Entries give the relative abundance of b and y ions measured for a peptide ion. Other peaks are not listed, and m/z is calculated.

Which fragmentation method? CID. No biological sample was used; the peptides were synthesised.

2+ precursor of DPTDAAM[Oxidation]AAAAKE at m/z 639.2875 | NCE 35
> 276.155 [310] (y2)
> 314.135 [70] (b3)
> 347.193 [200] (y3)
> 354.173 [20] (y7^2+)
> 418.230 [440] (y4)
> 425.210 [30] (y9^2+)
> 429.162 [110] (b4)
> 482.724 [10] (y10^2+)
> 489.267 [160] (y5)
> 500.199 [200] (b5)
> 533.248 [130] (y11^2+)
> 560.304 [170] (y6)
> 565.761 [450] (b12^2+)
> 571.236 [110] (b6)
> 581.774 [150] (y12^2+)
> 707.339 [140] (y7)
> 718.271 [110] (b7)
> 778.376 [270] (y8)
> 789.308 [140] (b8)
> 849.413 [190] (y9)
> 860.345 [430] (b9)
> 931.383 [320] (b10)
> 964.440 [210] (y10)
> 1002.420 [1000] (b11)
> 1065.488 [60] (y11)
> 1130.515 [100] (b12)

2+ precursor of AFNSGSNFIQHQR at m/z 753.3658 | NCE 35
> 219.113 [10] (b2)
> 303.178 [260] (y2)
> 333.156 [30] (b3)
> 420.188 [40] (b4)
> 440.236 [670] (y3)
> 477.209 [30] (b5)
> 515.265 [50] (y8^2+)
> 543.776 [130] (y9^2+)
> 564.241 [20] (b6)
> 568.295 [1000] (y4)
> 587.292 [320] (y10^2+)
> 644.313 [840] (y11^2+)
> 666.310 [20] (b12^2+)
> 678.284 [60] (b7)
> 681.379 [480] (y5)
> 717.847 [200] (y12^2+)
> 825.353 [140] (b8)
> 828.448 [330] (y6)
> 938.437 [110] (b9)
> 942.490 [380] (y7)
> 1029.522 [260] (y8)
> 1066.495 [110] (b10)
> 1086.544 [420] (y9)
> 1173.576 [210] (y10)
> 1203.554 [300] (b11)
> 1287.619 [110] (y11)
> 1331.613 [200] (b12)

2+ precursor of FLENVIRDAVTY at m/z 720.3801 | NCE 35
> 261.160 [20] (b2)
> 283.129 [450] (y2)
> 382.197 [40] (y3)
> 390.202 [20] (b3)
> 494.267 [30] (b8^2+)
> 504.245 [10] (b4)
> 529.785 [210] (b9^2+)
> 568.261 [20] (y5)
> 579.319 [310] (b10^2+)
> 590.304 [10] (y10^2+)
> 603.314 [70] (b5)
> 629.843 [1000] (b11^2+)
> 724.362 [10] (y6)
> 837.446 [120] (y7)
> 872.499 [80] (b7)
> 936.515 [10] (y8)
> 987.526 [30] (b8)
> 1050.558 [20] (y9)
> 1058.563 [220] (b9)
> 1157.631 [880] (b10)
> 1179.600 [20] (y10)
> 1258.679 [20] (b11)

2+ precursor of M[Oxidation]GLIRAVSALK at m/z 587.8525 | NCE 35
> 260.197 [143] (y2)
> 318.148 [143] (b3)
> 418.266 [214] (y4)
> 422.739 [71] (b8^2+)
> 458.258 [71] (b9^2+)
> 744.473 [71] (y7)
> 757.439 [286] (b7)
> 844.471 [71] (b8)
> 857.557 [71] (y8)
> 915.508 [714] (b9)
> 1028.592 [1000] (b10)

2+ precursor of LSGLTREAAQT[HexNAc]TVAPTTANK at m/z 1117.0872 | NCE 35
> 332.193 [30] (y3)
> 371.229 [50] (b4)
> 433.241 [90] (y4)
> 534.288 [30] (y5)
> 628.378 [40] (b6)
> 631.341 [970] (y6)
> 667.844 [20] (y11^2+)
> 702.378 [1000] (y7)
> 703.362 [190] (y12^2+)
> 757.420 [130] (b7)
> 801.446 [150] (y8)
> 828.457 [160] (b8)
> 881.453 [30] (y15^2+)
> 899.495 [270] (b9)
> 900.971 [60] (b16^2+)
> 902.494 [150] (y9)
> 987.013 [30] (b18^2+)
> 988.518 [60] (y17^2+)
> 1027.553 [260] (b10)
> 1206.621 [90] (y10)
> 1331.680 [80] (b11)
> 1334.680 [30] (y11)
> 1405.717 [70] (y12)
> 1432.728 [70] (b12)
> 1476.754 [40] (y13)
> 1531.796 [430] (b13)
> 1602.833 [800] (b14)
> 1605.797 [20] (y14)
> 1699.886 [50] (b15)
> 1800.934 [80] (b16)
> 1901.981 [80] (b17)
> 1973.019 [50] (b18)

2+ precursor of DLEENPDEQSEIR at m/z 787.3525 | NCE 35
> 229.118 [20] (b2)
> 288.203 [60] (y2)
> 358.161 [90] (b3)
> 417.246 [30] (y3)
> 487.203 [160] (b4)
> 504.278 [150] (y4)
> 544.254 [30] (y9^2+)
> 601.246 [250] (b5)
> 608.776 [20] (y10^2+)
> 632.336 [110] (y5)
> 673.297 [150] (y11^2+)
> 698.299 [20] (b6)
> 729.839 [70] (y12^2+)
> 761.379 [60] (y6)
> 813.326 [20] (b7)
> 876.406 [50] (y7)
> 942.369 [50] (b8)
> 973.458 [1000] (y8)
> 1070.427 [90] (b9)
> 1087.501 [420] (y9)
> 1157.459 [20] (b10)
> 1216.544 [140] (y10)
> 1286.502 [30] (b11)
> 1345.587 [20] (y11)
> 1399.586 [60] (b12)